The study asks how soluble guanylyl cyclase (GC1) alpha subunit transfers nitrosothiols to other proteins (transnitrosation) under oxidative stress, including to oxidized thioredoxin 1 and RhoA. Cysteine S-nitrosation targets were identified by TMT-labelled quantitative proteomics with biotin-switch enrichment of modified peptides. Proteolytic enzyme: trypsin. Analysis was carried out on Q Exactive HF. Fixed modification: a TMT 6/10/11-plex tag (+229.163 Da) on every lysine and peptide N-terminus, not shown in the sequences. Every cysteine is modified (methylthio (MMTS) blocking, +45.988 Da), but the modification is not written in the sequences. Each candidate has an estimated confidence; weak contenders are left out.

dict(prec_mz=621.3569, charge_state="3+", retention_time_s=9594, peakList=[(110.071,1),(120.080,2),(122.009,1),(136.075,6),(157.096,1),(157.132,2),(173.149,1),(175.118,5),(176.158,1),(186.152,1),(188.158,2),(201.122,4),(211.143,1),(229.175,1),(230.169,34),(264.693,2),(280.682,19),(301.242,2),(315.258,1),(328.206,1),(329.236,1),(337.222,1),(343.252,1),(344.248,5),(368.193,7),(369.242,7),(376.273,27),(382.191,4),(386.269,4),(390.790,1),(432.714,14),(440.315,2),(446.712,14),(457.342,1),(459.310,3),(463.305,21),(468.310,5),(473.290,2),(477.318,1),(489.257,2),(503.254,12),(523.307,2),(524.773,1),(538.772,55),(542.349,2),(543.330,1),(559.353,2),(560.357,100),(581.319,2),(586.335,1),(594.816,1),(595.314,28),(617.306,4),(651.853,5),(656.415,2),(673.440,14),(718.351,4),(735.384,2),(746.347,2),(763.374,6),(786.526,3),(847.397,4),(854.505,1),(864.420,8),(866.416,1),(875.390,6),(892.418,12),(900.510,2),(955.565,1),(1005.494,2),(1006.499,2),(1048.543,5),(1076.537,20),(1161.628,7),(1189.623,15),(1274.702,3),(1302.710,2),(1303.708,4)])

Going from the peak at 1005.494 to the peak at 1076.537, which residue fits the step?
The separation is 71.043, consistent with alanine (A) at residue mass 71.037.

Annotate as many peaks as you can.
211.143 int. IP, 230.169 whole tag, 280.682 y3^2, 337.222 y4^2, 376.273 y1, 382.191 b4^2, 386.269 b1, 446.712 b5^2, 457.342 a2, 463.305 y2, 468.310 b2-17, 503.254 b6^2, 538.772 b7^2, 542.349 y3-18, 543.330 y3-17, 560.357 y3, 595.314 b8^2, 617.306 b3-17, 651.853 b9^2, 656.415 y4-17, 673.440 y4, 735.384 b11-17^2, 746.347 b4-17, 763.374 b4, 786.526 y5, 864.420 a5, 875.390 b5-17, 892.418 b5, 1005.494 b6, 1006.499 b6 iso1, 1048.543 a7, 1076.537 b7, 1161.628 a8, 1189.623 b8, 1274.702 a9, 1302.710 b9

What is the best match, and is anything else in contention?
RVCEEIAIIPSK [99%]

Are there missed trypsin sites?
Yes; the enzyme missed 1, after R1.